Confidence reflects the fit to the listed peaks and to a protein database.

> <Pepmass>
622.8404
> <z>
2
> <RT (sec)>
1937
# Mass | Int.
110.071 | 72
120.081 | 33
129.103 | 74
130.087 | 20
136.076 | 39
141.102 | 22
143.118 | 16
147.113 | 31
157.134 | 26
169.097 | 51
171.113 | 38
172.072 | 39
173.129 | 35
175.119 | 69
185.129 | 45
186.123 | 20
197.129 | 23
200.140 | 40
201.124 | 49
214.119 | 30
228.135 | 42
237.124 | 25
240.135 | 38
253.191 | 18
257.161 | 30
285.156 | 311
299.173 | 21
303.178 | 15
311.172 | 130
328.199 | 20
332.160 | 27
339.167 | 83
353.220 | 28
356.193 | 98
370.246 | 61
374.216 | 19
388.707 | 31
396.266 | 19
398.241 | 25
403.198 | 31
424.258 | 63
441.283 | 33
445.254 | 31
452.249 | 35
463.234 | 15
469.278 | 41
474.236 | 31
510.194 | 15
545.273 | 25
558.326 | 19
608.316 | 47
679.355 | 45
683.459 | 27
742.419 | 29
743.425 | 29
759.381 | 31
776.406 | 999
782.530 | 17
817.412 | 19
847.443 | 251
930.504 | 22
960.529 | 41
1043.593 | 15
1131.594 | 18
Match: LGNLAPAYAAAGR - confident, 99%
Modified residues: none
Chemical formula: C55H89N17O16
Calculated mass: 1243.6673 Da
Precursor error: -0.9 ppm
Bond coverage: 11 of 12
Measured neutral mass: 1243.666 Da
Order not fixed by the main ion series: A11-G12
Ions assigned: y(1) 175.12 | y(3) 303.18 | y(4) 374.22 | y(5) 445.25 | y(6) 608.32 | y(7) 679.36 | y(8) 776.41 | y(8)++ 388.71 | y(9) 847.44 | y(10) 960.53 | y(12) 1131.59 | b(2) 171.11 | b(3) 285.16 | b(4) 398.24 | b(5) 469.28 | y(8)-NH3 759.38 | b(5)-NH3 452.25 | a(2) 143.12 | a(3) 257.16 | a(4) 370.25 | a(5) 441.28 | int. AP-CO 141.10 | int. LA-CO 157.13 | int. AP 169.10 | int. GN 172.07 | int. LA 185.13 | int. NL-CO 200.14 | int. AAA 214.12 | int. NL 228.14 | int. APA 240.14 | int. NLA 299.17 | int. PAY 332.16 | int. LAPA 353.22 | int. GNLA 356.19 | int. APAY 403.20 | int. PAYAA 474.24 | int. PAYAAA 545.27 | imm Y 136.08

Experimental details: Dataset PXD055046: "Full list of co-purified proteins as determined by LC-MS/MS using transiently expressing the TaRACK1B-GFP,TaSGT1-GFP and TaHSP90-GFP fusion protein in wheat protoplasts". The sample was sourced from Triticum aestivum. Sample details: material: protoplasts; genotype: transient expression of TaSGT1-GFP; treatment: bait TaSGT1-GFP; time: 16 h after transfection; extract: immunoprecipitation eluate. Proteins were proteolysed with trypsin. The spectra were recorded with HCD fragmentation.